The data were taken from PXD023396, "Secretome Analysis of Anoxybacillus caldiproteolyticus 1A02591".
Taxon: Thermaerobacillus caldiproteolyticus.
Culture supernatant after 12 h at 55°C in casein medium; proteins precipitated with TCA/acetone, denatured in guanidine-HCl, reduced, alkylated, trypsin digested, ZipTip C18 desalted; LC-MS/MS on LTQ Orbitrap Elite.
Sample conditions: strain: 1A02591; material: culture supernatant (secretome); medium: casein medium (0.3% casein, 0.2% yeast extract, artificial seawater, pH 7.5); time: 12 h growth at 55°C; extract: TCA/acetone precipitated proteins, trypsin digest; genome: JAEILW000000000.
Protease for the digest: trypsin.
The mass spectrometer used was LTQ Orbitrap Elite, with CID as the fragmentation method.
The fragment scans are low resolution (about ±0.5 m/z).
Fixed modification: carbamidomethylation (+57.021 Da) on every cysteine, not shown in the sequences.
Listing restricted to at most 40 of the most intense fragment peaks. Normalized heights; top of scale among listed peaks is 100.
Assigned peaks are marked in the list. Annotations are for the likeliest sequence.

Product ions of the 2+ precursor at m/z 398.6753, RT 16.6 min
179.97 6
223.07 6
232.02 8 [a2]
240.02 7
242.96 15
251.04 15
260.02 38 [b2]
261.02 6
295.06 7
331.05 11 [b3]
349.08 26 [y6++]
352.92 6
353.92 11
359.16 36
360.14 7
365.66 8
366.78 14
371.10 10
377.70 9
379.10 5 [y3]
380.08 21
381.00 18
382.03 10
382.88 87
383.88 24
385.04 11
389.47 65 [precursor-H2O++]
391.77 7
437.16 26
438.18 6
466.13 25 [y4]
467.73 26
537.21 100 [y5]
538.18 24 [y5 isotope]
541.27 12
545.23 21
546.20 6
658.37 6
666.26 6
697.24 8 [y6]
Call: VCASGM[Oxidation]R (prob. 0.95)
Mods: oxidation on M6 | Precursor mass error: -0.9 ppm | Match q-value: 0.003 | Species: Thermaerobacillus caldiproteolyticus | Stretches of unproven order: G5-R7